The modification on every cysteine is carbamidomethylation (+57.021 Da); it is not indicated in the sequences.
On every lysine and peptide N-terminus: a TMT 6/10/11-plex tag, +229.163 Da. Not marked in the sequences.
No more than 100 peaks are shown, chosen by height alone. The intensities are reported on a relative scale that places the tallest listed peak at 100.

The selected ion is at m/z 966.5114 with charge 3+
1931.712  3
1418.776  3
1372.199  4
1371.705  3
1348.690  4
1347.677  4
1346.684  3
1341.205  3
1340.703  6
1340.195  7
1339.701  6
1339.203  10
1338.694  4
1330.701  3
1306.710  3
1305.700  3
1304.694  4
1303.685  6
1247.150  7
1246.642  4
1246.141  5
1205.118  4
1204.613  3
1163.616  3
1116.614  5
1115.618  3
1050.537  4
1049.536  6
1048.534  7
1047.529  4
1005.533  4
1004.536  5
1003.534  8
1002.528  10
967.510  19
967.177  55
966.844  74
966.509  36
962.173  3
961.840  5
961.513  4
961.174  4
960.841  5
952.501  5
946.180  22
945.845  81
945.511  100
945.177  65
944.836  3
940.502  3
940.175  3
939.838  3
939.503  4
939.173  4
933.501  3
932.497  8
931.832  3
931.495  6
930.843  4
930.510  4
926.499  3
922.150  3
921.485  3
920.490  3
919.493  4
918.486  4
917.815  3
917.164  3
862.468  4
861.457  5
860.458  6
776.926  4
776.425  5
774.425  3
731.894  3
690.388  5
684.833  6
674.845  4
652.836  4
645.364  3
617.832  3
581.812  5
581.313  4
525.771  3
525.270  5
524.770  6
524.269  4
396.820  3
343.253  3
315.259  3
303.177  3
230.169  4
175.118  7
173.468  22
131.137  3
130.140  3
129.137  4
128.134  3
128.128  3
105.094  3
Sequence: none found
Measured neutral mass: 2896.512 Da

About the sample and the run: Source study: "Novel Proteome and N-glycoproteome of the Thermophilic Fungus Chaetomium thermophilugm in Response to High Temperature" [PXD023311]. Species of origin: Thermochaetoides thermophila. Sample details: strain: CGMCC 3.17990; material: mycelium; medium: CCM medium; time: 3 days growth; temperature: 30, 50 and 55 °C mixed in one TMT set; fraction: 3. The protease used was trypsin. Spectra were acquired by HCD fragmentation; the instrument was Q Exactive Plus.